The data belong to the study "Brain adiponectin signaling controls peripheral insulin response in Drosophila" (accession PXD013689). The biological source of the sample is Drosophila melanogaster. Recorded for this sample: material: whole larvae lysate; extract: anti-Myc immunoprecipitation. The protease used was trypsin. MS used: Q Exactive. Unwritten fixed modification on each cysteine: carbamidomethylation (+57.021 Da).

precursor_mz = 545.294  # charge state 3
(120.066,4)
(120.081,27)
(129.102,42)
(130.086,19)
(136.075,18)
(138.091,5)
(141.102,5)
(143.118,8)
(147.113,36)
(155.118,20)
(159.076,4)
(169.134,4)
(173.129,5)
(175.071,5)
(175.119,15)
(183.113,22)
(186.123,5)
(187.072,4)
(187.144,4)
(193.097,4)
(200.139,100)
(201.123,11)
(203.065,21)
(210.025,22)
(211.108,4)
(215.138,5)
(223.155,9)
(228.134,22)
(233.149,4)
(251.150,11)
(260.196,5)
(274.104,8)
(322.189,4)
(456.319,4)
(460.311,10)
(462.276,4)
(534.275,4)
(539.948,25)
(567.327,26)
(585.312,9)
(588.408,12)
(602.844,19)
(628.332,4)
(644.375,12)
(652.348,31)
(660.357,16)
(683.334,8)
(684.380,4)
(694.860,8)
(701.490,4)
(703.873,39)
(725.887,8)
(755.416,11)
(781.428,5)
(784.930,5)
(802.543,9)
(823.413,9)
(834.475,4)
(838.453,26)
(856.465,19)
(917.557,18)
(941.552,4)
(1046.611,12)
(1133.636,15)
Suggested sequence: NLSDASEDTLKSLIK [almost certain, 99%]
Elemental formula: C69H120N18O27
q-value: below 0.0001
Residues whose order the peaks leave open: N1-L2
Peak labels:
- y1, 147.113
- y2, 260.196
- y3^2, 187.144
- y4, 460.311
- y5, 588.408
- y6, 701.490
- y7, 802.543
- y8, 917.557
- y9, 1046.611
- y10, 1133.636
- y10^2, 567.327
- y11^2, 602.844
- y12^2, 660.357
- y13^2, 703.873
- b2, 228.134
- y1-H2O, 129.102
- y1-NH3, 130.086
- y13-H2O^2, 694.860
- b2-NH3, 211.108
- a2, 200.139
- int AS, 159.076
- int LS-CO, 173.129
- int SD-CO, 175.071
- int LS-H2O, 183.113
- int DA, 187.072
- int LS, 201.123
- int SD, 203.065
- int TL, 215.138
- int SDA, 274.104